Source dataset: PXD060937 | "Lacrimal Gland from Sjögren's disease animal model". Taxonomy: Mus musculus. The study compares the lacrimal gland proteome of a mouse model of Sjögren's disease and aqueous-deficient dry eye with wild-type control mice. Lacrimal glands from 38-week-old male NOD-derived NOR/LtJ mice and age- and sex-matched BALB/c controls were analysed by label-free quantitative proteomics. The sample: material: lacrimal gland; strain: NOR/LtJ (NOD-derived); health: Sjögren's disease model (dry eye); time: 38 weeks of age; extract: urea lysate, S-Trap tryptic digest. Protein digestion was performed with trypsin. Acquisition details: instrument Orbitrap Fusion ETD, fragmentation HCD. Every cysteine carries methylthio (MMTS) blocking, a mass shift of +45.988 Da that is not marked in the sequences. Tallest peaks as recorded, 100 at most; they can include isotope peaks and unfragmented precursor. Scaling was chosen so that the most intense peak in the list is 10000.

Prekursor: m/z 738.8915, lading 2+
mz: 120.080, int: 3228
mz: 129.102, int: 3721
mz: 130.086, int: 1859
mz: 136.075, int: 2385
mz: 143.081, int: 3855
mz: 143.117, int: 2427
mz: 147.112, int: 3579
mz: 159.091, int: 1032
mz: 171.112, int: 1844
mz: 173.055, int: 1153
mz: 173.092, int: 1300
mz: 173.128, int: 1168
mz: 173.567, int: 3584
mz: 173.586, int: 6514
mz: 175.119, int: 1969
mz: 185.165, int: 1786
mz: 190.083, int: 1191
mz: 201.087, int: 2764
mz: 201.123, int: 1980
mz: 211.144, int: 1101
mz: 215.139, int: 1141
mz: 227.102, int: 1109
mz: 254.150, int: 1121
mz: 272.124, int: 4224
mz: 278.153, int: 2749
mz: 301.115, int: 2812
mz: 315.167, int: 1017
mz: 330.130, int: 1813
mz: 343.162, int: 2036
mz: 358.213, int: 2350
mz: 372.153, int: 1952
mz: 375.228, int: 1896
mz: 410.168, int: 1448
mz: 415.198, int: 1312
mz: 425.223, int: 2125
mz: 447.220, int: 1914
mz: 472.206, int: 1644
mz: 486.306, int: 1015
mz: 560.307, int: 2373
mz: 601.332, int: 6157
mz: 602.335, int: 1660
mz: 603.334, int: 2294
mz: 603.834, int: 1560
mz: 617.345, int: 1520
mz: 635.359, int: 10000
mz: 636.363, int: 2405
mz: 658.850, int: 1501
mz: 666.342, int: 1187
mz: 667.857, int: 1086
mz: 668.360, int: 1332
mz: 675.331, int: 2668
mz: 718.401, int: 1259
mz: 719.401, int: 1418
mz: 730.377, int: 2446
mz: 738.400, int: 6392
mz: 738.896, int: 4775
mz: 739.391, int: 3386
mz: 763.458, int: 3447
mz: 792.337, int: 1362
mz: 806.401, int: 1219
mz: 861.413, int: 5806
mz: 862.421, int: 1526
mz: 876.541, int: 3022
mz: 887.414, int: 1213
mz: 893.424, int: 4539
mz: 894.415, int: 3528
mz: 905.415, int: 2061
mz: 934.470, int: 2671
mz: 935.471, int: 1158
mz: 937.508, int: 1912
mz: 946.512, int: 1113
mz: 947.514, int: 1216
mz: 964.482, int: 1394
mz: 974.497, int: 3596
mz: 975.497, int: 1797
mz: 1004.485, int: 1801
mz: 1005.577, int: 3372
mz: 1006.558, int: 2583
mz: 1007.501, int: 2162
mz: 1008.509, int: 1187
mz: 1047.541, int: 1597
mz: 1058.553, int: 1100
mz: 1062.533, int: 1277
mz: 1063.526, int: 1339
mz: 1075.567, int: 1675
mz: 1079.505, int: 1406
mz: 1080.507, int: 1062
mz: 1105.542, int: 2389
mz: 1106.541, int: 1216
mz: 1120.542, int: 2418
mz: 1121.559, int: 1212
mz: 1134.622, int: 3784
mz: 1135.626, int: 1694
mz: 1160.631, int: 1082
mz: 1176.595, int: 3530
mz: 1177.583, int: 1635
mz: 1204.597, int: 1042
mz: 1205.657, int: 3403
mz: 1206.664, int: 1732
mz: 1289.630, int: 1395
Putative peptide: AAEAEELKPLFMK (very strong)
Calculated mass: 1475.7694 Da | Error: -0.6 ppm | Bonds covered: 10 of 12 | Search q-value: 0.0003 | Species: Mus musculus | Observed mass: 1475.768 Da | Cleavage: one end was not made by the enzyme
Assigned peaks: {"120.080": "imm. F", "129.102": "y1-18", "130.086": "y1-17", "143.081": "b2", "147.112": "y1", "272.124": "b3", "278.153": "y2", "315.167": "a4", "330.130": "internal EAE", "343.162": "b4", "358.213": "internal PLF", "425.223": "y3", "472.206": "b5", "486.306": "internal KPLF", "603.334": "y10^2", "603.834": "y10^2 iso1", "635.359": "y5", "636.363": "y5 iso1", "658.850": "y11-18^2", "667.857": "y11^2", "668.360": "y11^2 iso1", "730.377": "p-17^2", "738.896": "p^2", "739.391": "p^2 iso1", "763.458": "y6", "876.541": "y7", "1005.577": "y8", "1134.622": "y9", "1135.626": "y9 iso1", "1205.657": "y10", "1206.664": "y10 iso1"}